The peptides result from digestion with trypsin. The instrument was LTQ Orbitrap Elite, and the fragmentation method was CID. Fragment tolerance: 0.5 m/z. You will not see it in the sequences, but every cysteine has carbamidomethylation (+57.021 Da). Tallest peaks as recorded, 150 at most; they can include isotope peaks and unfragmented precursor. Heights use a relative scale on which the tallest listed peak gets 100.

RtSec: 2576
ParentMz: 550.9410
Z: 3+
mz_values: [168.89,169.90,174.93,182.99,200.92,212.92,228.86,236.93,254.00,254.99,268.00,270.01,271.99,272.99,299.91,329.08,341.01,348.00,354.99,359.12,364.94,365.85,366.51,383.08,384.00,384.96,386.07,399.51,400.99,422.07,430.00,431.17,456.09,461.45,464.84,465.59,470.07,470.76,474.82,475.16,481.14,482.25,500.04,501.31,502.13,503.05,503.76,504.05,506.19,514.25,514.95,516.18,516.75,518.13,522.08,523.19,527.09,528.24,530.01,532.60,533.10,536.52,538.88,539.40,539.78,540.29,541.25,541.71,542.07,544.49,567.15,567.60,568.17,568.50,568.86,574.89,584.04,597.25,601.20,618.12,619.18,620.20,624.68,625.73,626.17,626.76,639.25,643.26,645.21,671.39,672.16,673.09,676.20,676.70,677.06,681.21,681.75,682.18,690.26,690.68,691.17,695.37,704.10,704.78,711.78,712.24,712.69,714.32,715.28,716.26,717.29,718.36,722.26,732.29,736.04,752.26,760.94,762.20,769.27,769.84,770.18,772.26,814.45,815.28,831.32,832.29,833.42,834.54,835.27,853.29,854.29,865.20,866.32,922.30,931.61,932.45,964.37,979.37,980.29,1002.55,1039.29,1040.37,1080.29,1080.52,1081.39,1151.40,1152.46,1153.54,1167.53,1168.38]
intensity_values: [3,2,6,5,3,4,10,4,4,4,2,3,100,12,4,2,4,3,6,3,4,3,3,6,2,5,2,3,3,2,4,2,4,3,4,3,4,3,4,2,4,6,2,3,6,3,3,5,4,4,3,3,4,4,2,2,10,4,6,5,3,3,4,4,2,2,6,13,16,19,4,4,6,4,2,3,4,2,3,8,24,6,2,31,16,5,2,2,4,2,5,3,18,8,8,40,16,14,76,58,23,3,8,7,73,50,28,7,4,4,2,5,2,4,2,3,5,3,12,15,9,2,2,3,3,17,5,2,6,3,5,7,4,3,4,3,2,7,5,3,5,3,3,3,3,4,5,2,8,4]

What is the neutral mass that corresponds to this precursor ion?
1649.801 Da, from (m/z − 1.00728) × 3.

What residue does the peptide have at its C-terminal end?
R (arginine).

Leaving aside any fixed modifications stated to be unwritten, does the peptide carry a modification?
None to report.

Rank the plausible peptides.
LDATFAAYGEKPDPR
Est. probability: 99%

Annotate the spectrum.
174.93 y1, 228.86 b2, 271.99 y2, 619.18 b6, 620.20 b6 13C, 625.73 y11^2, 676.20 y12^2, 681.21 b13-H2O^2, 690.68 b13^2, 711.78 y13^2, 769.84 y14^2, 853.29 b8, 1039.29 b10, 1040.37 b10 13C, 1167.53 b11, 1168.38 b11 13C

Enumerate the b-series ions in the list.
b2, b6, b8, b10, b11 and b13.